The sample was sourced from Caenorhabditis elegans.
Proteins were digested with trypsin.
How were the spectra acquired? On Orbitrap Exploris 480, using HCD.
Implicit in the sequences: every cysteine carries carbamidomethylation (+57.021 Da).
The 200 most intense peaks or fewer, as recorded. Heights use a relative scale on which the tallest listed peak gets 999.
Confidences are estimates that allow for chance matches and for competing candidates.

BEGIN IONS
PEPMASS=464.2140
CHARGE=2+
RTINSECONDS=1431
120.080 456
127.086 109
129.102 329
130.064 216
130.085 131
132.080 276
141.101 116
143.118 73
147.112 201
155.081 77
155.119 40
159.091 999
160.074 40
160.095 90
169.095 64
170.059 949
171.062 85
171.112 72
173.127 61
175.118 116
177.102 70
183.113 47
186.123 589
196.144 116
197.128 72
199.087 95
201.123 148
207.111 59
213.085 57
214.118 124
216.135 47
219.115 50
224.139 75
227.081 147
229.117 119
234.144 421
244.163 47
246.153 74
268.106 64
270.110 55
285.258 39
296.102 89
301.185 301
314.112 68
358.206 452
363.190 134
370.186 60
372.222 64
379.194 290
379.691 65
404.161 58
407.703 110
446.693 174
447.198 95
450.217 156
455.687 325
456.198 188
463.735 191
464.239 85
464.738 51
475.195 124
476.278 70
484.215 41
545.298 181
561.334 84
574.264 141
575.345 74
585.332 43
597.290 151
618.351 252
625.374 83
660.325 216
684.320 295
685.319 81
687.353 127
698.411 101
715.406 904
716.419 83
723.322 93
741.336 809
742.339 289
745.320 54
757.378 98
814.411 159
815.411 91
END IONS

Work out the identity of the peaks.
- 147.112: y1
- 234.144: y2
- 363.190: y3
- 450.217: y4
- 597.290: y5
- 684.320: y6
- 741.336: y7
- 129.102: y1-H2O
- 130.085: y1-NH3
- 216.135: y2-H2O
- 723.322: y7-H2O
- 120.080: F immonium
- 159.091: W immonium
- 160.095: W immonium isotope
- 685.319: y6 isotope
- 742.339: y7 isotope

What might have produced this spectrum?
WGSFSESK (99%)

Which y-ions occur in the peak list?
y1, y2, y3, y4, y5, y6 and y7.

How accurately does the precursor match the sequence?
The theoretical value, m/z 464.2140, yields a relative error of +0.1 ppm.

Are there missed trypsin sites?
Zero missed sites.